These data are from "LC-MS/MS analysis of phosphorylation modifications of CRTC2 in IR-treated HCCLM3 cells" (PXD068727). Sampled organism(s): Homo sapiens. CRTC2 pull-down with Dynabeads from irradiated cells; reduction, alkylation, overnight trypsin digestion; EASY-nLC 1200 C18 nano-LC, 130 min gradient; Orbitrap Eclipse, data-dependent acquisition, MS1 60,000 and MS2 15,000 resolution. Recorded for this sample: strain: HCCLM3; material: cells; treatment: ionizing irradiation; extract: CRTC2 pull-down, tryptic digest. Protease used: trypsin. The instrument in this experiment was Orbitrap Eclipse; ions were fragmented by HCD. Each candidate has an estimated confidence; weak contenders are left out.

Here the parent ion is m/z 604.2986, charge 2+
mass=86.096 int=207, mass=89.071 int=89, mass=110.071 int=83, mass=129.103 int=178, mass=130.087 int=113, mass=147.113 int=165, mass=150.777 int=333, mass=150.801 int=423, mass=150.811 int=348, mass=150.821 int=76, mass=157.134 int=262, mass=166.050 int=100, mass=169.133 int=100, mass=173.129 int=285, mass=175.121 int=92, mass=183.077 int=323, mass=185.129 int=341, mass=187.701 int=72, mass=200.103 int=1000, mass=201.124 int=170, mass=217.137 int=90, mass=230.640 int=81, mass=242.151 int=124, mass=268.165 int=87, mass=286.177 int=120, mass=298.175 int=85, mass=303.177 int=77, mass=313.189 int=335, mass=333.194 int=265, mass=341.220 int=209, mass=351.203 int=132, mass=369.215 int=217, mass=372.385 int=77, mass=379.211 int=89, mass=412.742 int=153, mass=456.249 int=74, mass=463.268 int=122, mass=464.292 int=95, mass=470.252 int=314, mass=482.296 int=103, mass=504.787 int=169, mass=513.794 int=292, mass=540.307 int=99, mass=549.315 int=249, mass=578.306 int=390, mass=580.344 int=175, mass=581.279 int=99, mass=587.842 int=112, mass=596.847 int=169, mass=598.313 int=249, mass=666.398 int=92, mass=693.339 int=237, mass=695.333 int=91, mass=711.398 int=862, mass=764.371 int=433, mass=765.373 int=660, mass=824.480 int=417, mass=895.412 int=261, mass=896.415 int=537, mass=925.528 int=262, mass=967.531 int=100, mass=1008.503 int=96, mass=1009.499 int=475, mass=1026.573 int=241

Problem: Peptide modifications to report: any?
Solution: Negative.

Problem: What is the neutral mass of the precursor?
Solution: From (m/z − 1.00728) × 2 we get 1206.583 Da.

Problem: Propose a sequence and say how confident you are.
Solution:
1. AQLMADFQAGR (99%)

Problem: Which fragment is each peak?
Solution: 175.121 (y1), 303.177 (y3), 578.306 (y5), 693.339 (y6), 764.371 (y7), 895.412 (y8), 1008.503 (y9), 200.103 (b2), 313.189 (b3), 183.077 (b2-NH3), 86.096 (Imm-L/I)

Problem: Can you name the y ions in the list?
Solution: y1, y3, y5, y6, y7, y8 and y9.